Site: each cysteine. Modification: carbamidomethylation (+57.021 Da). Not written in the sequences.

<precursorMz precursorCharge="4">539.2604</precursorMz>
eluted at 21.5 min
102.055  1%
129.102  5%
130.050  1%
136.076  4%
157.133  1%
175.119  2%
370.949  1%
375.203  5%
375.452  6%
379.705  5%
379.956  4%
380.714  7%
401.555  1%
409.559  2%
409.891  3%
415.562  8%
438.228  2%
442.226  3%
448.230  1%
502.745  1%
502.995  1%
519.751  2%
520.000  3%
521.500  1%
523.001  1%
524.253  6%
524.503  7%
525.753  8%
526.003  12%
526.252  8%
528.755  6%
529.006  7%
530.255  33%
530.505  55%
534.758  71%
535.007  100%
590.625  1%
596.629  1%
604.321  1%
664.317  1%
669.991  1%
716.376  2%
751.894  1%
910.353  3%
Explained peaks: 175.119 y1 +R, 604.321 y6, 380.714 y7^2+ +R, 438.228 y8^2+ +D, 415.562 y11^3+ +RGR, 130.050 b1 +(ac)-S, 910.353 b8, 102.055 a1, 534.758 precursor-H2O^4+, 535.007 precursor-NH3^4+, 136.076 Imm-Y
Likeliest peptide: (ac)-SGYSSDRDRGRDRGFGAPR (90%)
Modified residues: acetylation on the N-terminus | Molecular formula: C87H136N34O31 | Theoretical neutral mass: 2153.0111 Da | Intensity explained: 50% | Organism: Homo sapiens

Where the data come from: Material from Homo sapiens was analysed. Conditions of this sample: strain: K562; material: nuclear fraction; extract: total protein; method: nanoLC-MS/MS Q Exactive Plus, data-dependent; fraction: unfractionated. Protease for the digest: trypsin. Fragmentation: HCD.